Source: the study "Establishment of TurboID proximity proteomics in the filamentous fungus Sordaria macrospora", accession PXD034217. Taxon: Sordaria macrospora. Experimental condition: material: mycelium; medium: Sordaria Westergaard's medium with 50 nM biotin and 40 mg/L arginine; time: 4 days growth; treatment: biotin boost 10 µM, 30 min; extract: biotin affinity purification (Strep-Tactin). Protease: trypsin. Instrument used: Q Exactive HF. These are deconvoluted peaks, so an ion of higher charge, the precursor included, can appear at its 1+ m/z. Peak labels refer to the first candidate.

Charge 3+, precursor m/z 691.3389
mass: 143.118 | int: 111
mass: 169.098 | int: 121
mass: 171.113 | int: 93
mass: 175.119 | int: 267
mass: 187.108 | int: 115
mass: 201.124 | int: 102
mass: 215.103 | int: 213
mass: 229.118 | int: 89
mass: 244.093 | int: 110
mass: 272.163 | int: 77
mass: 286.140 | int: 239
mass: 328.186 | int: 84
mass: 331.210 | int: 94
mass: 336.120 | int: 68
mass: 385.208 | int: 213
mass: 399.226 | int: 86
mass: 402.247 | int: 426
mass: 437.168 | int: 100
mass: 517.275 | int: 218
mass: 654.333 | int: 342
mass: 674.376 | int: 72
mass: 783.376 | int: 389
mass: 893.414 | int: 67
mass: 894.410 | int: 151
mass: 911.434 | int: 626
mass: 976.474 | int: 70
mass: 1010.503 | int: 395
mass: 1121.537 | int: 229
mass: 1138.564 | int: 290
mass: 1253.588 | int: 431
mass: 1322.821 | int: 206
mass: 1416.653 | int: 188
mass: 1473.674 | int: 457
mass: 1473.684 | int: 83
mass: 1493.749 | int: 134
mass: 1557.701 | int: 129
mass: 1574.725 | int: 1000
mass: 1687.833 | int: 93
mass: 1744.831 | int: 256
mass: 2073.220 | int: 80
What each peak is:
y14: 1574.725
y8: 911.434
y13: 1473.674
y11: 1253.588
y4: 402.247
y9: 1010.503
y7: 783.376
y6: 654.333
y10: 1138.564
y1: 175.119
y16: 1744.831
int. DLG: 286.140
y10-NH3: 1121.537
y5: 517.275
b2: 215.103
b4: 385.208
y12: 1416.653
y8-NH3: 894.410
y14-NH3: 1557.701
a2: 187.108
int. LG-CO: 143.118
int. DQ: 244.093
int. DL-CO: 201.124
int. TGYD: 437.168
y3: 331.210
int. LG: 171.113
int. DL: 229.118
int. DLGI: 399.226
b3: 328.186
int. GIT: 272.163
int. GYD: 336.120
Top hit: VDLGITGYDQVQEHDAGVR
Probability: 99%
Cleavages seen: 16 of 18
Source protein: ATP phosphoribosyltransferase (SMACR_02770, A0A8S8ZZE3)
Precursor neutral mass: 2070.995 Da
Stretches of unproven order: V1-D2, G17-V18